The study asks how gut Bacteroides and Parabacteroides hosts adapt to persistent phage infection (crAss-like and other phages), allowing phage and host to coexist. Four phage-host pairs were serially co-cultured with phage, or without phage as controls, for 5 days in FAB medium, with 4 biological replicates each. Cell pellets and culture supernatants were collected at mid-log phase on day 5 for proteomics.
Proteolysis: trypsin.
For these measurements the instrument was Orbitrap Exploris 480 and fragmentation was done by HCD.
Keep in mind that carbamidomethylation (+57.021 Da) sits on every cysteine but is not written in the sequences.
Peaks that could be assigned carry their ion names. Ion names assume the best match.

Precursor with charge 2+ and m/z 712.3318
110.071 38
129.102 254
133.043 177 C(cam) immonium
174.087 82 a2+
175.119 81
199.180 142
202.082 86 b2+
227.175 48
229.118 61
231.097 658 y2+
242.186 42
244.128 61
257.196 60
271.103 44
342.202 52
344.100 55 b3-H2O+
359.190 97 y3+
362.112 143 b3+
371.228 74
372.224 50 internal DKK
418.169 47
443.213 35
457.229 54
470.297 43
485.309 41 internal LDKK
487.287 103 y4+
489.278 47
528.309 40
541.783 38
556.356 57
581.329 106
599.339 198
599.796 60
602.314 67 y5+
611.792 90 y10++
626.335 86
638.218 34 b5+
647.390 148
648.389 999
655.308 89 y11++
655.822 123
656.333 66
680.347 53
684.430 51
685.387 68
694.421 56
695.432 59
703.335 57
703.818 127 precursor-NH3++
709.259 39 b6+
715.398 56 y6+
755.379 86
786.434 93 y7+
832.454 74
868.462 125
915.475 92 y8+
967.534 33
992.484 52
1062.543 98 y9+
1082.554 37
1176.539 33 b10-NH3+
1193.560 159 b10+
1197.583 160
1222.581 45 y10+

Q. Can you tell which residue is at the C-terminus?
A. The residue is aspartate (D).

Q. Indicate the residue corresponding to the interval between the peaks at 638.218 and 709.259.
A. The gap is 71.041, which matches alanine (A), residue mass 71.037.

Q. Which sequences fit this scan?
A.
1) NSCFEALDKKPD, probability 99%
Probably co-isolated: IIDDVLEHGKER (2+), giving y1+ at 175.119, b2+ at 227.175, b3+ at 342.202, b4+ at 457.229, y4+ at 489.278, y5+ at 626.335, y6+ at 755.379, y7+ at 868.462, y8+ at 967.534, y9+ at 1082.554, y10+ at 1197.583